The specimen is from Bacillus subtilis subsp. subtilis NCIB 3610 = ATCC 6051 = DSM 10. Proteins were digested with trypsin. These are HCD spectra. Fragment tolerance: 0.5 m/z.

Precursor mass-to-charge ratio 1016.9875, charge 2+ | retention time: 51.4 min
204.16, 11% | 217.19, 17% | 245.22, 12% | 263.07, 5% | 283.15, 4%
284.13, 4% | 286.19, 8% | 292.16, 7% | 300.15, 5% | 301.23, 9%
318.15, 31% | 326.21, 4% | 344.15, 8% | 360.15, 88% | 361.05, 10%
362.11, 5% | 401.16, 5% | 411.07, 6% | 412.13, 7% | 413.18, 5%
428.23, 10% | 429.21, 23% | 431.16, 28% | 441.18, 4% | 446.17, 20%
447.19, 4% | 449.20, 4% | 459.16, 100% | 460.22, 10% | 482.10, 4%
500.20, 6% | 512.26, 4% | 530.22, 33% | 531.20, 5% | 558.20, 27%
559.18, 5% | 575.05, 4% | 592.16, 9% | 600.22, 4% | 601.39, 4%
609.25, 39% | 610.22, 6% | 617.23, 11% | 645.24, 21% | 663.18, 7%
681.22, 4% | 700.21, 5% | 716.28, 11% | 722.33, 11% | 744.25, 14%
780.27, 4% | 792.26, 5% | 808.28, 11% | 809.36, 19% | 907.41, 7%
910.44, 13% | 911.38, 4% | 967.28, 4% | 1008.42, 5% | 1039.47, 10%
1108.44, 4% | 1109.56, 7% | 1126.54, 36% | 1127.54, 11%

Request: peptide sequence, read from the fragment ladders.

Converting the precursor at m/z 1016.9875 (2+) to neutral mass gives 2031.960 Da.

With water plus a proton (19.018) as the starting point, the y ladder from the C-terminus reads:
y2 204.16: +185.14 = tentatively A + N, or G + K/Q, order unknown
y3 318.15: +113.99 = N
y4 446.17: +128.02 = K/Q
y5 609.25: +163.08 = Y
y6 722.33: +113.08 = L/I
y7 809.36: +87.03 = S
y8 910.44: +101.08 = T
y9 1039.47: +129.03 = E
y10 1126.54: +87.07 = S
From the end of the y ladder to the whole peptide (MH+): 906.43 = a gap (residues unknown)

b ions in order from the N-terminus, measured from a proton (1.007):
b(n) 344.15: +343.14 = a gap (residues unknown)
b(n) 459.16: +115.01 = D
b(n) 558.20: +99.04 = V
b(n) 744.25: +186.05 = W
b(n) 907.41: +163.16 = Y

These singly charged ions give only part of the sequence: [343.14]DVWYSETSLY(K/Q)N[185.14]. L stands for leucine or isoleucine, which have the same mass.

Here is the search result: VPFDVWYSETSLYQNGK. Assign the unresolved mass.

343.14 = VPF (calculated 343.190)
185.14 = GK (calculated 185.116)
Calculated mass 2031.958 Da; observed 2031.960 Da.

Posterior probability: 99%
Explained peaks:
204.16  y2
300.15  y3-18
318.15  y3
326.21  b3-18
344.15  b3
428.23  y4-18
429.21  y4-17
431.16  a4
441.18  b4-18
446.17  y4
447.19  y4+i
459.16  b4
460.22  b4+i
530.22  a5
558.20  b5
559.18  b5+i
592.16  y5-17
609.25  y5
610.22  y5+i
645.24  y11^2
716.28  a6
722.33  y6
744.25  b6
792.26  y7-17
809.36  y7
907.41  b7
910.44  y8
911.38  y8+i
1039.47  y9
1108.44  y10-18
1109.56  y10-17
1126.54  y10
1127.54  y10+i